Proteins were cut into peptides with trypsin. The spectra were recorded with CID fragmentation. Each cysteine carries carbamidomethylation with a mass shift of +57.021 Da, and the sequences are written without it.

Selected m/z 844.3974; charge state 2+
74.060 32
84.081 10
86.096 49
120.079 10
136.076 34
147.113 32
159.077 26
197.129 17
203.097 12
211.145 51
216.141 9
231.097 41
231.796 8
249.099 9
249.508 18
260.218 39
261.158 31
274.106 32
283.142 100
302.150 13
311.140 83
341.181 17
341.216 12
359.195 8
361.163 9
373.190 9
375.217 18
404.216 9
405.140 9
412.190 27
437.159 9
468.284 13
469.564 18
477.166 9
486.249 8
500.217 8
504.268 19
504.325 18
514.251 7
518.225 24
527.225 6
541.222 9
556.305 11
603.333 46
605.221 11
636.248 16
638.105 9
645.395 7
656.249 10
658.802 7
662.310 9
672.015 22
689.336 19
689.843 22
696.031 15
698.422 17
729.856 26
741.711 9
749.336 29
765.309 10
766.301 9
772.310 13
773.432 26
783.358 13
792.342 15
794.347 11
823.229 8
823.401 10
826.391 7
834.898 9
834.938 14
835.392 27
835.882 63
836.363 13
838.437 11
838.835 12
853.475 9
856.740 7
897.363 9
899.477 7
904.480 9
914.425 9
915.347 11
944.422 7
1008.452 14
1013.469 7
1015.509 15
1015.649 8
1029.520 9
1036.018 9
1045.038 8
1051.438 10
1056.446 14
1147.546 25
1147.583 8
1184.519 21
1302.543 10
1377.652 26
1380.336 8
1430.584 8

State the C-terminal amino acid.
That is lysine (K).

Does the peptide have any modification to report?
Negative.

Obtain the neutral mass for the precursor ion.
Mass (neutral) 1686.780 Da, computed as (m/z − 1.00728) × 2.

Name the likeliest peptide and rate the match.
YFTEDQMGIVEDIK, near certain, 99%

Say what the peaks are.
- 147.113: y1
- 375.217: y3
- 504.268: y4
- 603.333: y5
- 773.432: y7
- 904.480: y8
- 1147.583: y10
- 1377.652: y12
- 689.336: y12(2+)
- 311.140: b2
- 412.190: b3
- 541.222: b4
- 656.249: b5
- 915.347: b7
- 1184.519: b10
- 486.249: y4-H2O
- 1015.509: y9-NH3
- 766.301: b6-H2O
- 283.142: a2
- 835.392: precursor-H2O(2+)
- 835.882: precursor-NH3(2+)
- 302.150: internal-MGI
- 74.060: imm. T
- 84.081: imm. K-NH3
- 86.096: imm. L/I
- 120.079: imm. F
- 136.076: imm. Y
- 689.843: y12(2+) isotope

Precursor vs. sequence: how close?
Calculation gives m/z 844.3978, hence an error of -0.5 ppm.

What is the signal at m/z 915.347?
At m/z 915.347: b7, corresponding to the first 7 residues (YFTEDQM), charge 1+.

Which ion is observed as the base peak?
The ion a2 gives the peak at m/z 283.142; it corresponds to the first 2 residues (YF), charge 1+, minus CO.

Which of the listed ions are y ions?
y1, y3, y4, y5, y7, y8, y10 and y12.